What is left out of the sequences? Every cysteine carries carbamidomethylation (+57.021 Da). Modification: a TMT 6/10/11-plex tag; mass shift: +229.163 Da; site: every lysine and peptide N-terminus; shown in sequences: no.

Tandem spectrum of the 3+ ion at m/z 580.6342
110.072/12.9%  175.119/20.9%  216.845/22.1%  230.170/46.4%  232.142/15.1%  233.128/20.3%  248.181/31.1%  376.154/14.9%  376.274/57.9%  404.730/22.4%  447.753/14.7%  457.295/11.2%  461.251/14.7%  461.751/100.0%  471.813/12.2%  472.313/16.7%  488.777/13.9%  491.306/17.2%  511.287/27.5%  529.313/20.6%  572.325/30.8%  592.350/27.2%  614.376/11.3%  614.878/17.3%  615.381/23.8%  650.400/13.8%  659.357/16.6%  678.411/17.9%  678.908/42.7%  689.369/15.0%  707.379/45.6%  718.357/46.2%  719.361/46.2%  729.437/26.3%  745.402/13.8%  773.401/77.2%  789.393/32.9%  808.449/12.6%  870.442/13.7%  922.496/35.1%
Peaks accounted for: y1 +K (376.274) | y2 +D (491.306) | y3 +T (592.350) | y4 +D (707.379) | b2 +NI (457.295) | b3 +D (572.325) | b4 +S (659.357) | b5 +N (773.401) | y4-H2O (689.369) | a5 (745.402) | parent^2 (870.442) | int(PYD) (376.154) | whole tag (230.170)
Suggested sequence: NIDSNPYDTDK
Confidence: high
Elemental formula: C69[13C]8H120N16[15N]2O27
Calculated monoisotopic mass: 1738.8779 Da
Error: +1.6 ppm
Matched intensity: 36%
Cleavages seen: 8 of 10
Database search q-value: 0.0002
Residues whose order the peaks leave open: N1-I2, P6-Y7

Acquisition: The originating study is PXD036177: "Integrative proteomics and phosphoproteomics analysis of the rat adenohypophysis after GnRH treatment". This sample is of Rattus norvegicus origin. The sample: material: adenohypophysis; multiplexed conditions: negative control and GnRH (gonadorelin) treated. Digested with trypsin. Instrument: Q Exactive HF, HCD.